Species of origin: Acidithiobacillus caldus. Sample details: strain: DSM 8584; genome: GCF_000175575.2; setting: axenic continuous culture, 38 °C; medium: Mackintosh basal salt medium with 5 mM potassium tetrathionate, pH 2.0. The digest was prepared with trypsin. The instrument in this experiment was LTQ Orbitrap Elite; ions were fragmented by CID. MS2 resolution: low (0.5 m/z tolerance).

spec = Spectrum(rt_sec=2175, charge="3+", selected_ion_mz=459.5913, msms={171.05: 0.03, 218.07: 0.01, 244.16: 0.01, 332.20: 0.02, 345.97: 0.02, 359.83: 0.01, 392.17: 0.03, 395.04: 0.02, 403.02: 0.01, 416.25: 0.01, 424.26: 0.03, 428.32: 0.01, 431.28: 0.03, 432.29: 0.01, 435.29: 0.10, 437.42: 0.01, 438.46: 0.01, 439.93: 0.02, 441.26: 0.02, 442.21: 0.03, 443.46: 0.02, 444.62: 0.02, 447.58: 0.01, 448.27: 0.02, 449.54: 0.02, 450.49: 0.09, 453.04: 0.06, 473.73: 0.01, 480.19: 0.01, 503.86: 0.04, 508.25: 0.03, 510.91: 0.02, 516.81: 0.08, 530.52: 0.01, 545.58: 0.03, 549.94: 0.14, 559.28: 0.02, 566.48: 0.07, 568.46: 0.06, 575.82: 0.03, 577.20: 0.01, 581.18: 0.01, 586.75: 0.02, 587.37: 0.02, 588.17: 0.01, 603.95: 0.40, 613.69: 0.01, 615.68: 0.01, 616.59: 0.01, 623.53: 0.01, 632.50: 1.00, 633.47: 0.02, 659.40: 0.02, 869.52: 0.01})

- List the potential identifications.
  LGAEHPIEVVGQK [confident, 99%]

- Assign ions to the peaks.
  y4 at 431.28; y6 at 659.40; y8 2+ at 435.29; y9 2+ at 503.86; y10 2+ at 568.46; y11 2+ at 603.95; y12 2+ at 632.50; b2 at 171.05; b5 at 508.25; b8 2+ at 424.26; b6-H2O at 587.37; y4 isotope at 432.29